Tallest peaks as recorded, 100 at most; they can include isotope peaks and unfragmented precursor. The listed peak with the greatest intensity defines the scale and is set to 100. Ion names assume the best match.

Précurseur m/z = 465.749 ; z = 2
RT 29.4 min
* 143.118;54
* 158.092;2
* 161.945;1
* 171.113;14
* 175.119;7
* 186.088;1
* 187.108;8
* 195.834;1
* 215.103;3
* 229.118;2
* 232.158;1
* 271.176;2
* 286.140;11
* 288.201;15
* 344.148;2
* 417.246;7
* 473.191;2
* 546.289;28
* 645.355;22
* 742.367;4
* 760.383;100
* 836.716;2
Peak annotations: a2 (143.118), y1-NH3 (158.092), b2 (171.113), y1 (175.119), internal-DV-CO (187.108), internal-DV (215.103), internal-ID (229.118), y2-NH3 (271.176), b3 (286.140), y2 (288.201), internal-DVE (344.148), y3 (417.246), internal-DVEE (473.191), y4 (546.289), y5 (645.355), y6-H2O (742.367), y6 (760.383)
Candidate sequences:
1) GIDVEEIR 99%
PTMs: none
Monoisotopic mass: 929.4818 Da
Bonds covered: 6 of 7
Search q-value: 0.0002

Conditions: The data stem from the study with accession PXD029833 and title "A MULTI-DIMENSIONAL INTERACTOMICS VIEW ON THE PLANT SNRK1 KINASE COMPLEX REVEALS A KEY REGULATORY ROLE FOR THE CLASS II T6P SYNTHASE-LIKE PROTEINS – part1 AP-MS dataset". Sample organism: Arabidopsis thaliana. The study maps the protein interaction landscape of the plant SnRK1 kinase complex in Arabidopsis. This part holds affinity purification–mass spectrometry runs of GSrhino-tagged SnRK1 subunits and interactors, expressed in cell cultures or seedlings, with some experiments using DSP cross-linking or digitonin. The protease here was trypsin.